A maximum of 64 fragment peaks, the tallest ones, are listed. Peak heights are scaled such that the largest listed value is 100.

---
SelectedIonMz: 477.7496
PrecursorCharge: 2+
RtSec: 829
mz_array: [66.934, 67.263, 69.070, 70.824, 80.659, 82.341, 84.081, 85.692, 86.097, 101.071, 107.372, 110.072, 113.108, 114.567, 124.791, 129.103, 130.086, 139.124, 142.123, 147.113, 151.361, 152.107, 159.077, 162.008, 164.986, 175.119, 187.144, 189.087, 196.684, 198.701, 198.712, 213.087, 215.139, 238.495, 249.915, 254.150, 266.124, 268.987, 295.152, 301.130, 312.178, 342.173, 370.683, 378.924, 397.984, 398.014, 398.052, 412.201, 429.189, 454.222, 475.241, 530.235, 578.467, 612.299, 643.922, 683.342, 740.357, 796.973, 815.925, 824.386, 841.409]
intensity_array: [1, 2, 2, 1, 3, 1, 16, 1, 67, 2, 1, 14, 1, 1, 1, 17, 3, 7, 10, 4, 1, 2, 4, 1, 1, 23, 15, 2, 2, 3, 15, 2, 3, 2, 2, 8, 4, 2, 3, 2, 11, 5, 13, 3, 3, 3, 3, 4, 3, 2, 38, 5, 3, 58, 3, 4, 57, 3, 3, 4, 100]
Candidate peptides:
1. ITGAHYHR | 0.99
Modified residues: none; Theoretical neutral mass: 953.4831 Da; Mass error: +1.6 ppm; Intensity explained: 76%; Cleavages seen: 7 of 7; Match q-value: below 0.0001; Neutral mass: 953.485 Da
Matched peaks:
immonium L/I	86.097
immonium H	110.072
int TG	159.077
y1	175.119
a2	187.144
b2	215.139
b3-H2O	254.150
int GAH	266.124
y2-NH3	295.152
int HY	301.130
y2	312.178
y5 2+	342.173
y6 2+	370.683
y7-H2O 2+	412.201
int GAHY	429.189
y3	475.241
y4	612.299
y5	683.342
y6	740.357
y7-NH3	824.386
y7	841.409

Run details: The sample: organism: Treponema phagedenis; material: cell pellet. Digestion of the proteins employed trypsin. Instrument = Q Exactive.